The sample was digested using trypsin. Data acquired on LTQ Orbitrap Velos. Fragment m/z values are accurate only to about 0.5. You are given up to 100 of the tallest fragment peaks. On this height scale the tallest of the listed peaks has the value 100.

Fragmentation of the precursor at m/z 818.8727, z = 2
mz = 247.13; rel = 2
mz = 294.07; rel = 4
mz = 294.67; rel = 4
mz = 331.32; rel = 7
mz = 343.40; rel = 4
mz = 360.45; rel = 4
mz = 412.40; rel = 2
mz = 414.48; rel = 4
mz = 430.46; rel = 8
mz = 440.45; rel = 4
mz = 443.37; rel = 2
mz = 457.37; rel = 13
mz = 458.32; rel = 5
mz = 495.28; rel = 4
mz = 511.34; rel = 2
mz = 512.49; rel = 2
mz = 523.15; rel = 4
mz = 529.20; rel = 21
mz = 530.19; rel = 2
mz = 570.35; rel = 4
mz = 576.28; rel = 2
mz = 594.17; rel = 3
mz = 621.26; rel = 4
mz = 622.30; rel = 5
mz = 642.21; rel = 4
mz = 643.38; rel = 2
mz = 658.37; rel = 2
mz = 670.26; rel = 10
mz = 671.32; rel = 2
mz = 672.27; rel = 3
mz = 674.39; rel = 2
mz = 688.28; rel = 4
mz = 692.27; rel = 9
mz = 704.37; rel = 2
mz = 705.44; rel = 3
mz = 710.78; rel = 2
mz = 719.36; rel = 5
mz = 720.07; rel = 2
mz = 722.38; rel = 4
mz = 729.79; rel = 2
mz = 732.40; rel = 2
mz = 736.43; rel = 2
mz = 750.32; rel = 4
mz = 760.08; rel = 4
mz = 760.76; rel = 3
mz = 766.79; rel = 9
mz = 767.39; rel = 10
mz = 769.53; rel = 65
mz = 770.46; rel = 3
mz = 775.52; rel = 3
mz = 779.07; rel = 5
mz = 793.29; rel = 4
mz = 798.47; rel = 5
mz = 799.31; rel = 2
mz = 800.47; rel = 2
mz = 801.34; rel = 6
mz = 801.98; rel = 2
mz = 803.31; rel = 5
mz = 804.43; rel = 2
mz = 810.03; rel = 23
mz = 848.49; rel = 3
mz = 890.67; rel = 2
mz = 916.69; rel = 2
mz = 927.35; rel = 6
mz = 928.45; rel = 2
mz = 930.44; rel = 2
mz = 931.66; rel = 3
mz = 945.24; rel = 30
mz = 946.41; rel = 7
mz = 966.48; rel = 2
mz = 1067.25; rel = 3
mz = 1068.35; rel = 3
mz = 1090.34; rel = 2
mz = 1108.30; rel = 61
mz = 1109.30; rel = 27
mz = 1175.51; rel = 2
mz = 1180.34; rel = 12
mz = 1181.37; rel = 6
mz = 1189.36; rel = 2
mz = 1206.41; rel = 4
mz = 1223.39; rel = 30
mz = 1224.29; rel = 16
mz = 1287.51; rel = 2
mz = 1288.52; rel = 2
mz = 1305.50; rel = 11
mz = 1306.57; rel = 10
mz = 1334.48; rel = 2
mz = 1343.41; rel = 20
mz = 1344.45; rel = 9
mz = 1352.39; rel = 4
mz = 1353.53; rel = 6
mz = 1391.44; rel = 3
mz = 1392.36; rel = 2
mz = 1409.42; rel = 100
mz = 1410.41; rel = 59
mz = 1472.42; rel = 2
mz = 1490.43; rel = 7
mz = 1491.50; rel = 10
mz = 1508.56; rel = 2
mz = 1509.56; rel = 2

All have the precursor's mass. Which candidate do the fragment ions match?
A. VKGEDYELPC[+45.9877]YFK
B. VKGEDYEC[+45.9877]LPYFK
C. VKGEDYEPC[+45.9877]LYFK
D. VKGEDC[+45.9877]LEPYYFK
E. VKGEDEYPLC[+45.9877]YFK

Answer C: VKGEDYEPC[+45.9877]LYFK.

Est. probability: 0.99
Matched peaks: 294.07 = y2+ | 529.20 = b5+ | 530.19 = b5+ isotope | 692.27 = b6+ | 769.53 = y12++ | 803.31 = b7-H2O+ | 804.43 = b7-H2O+ isotope | 810.03 = p-H2O++ | 927.35 = y7-H2O+ | 928.45 = y7-H2O+ isotope | 945.24 = y7+ | 946.41 = y7+ isotope | 1067.25 = b9+ | 1090.34 = y8-H2O+ | 1108.30 = y8+ | 1109.30 = y8+ isotope | 1180.34 = b10+ | 1181.37 = b10+ isotope | 1206.41 = y9-NH3+ | 1223.39 = y9+ | 1224.29 = y9+ isotope | 1343.41 = b11+ | 1344.45 = b11+ isotope | 1352.39 = y10+ | 1391.44 = y11-H2O+ | 1409.42 = y11+ | 1410.41 = y11+ isotope | 1490.43 = b12+